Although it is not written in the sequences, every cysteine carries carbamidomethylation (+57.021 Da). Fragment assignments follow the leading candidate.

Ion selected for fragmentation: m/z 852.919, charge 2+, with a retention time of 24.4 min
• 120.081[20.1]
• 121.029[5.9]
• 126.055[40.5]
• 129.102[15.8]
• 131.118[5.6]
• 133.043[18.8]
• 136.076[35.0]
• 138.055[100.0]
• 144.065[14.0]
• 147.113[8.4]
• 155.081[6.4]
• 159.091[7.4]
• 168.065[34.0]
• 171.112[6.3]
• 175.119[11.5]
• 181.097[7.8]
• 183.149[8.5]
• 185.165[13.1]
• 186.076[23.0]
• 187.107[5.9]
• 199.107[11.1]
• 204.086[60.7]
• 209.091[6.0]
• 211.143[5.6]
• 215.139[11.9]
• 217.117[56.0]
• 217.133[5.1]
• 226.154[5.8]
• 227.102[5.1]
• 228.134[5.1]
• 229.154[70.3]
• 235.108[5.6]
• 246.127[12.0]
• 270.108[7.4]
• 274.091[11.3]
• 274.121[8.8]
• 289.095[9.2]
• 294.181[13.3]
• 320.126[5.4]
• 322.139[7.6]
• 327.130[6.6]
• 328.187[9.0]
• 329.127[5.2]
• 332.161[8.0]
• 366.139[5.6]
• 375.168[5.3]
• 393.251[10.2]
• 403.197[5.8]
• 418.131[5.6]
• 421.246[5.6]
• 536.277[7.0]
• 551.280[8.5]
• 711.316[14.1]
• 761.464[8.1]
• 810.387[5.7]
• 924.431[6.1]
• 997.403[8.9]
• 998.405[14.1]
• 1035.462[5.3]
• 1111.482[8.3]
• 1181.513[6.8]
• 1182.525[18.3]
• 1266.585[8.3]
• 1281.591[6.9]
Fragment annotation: y1 +K = 147.113; y4 +FQE = 551.280; y5 +C = 711.316; y6 +V = 810.387; y7 +N = 924.431; y10 +DVQ = 1266.585; b2 +EP = 227.102; y1-H2O = 129.102; y8-NH3 = 1035.462; b2-H2O = 209.091; b4-H2O = 421.246; b5-H2O = 536.277; a2 = 199.107; immonium F = 120.081; immonium C(cam) = 133.043
Ranked matches:
  EPLVDVQNVCFQEK (90%)
Mods: only the fixed ones
Chemical formula: C74H117N19O25S
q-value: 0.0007
Species: Homo sapiens
Measured neutral mass: 1703.823 Da
Specificity: one end was not made by the enzyme
Stretches of unproven order: E1-P2, L3-V4, D5-Q7, F11-E13

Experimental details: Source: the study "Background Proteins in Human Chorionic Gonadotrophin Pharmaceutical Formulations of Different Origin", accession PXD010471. The sample derives from Homo sapiens. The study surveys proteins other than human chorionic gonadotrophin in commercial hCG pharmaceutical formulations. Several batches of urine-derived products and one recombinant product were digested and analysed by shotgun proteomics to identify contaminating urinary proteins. The digest was prepared with trypsin. Mass spectrometer: Q Exactive. Fragmentation method: HCD.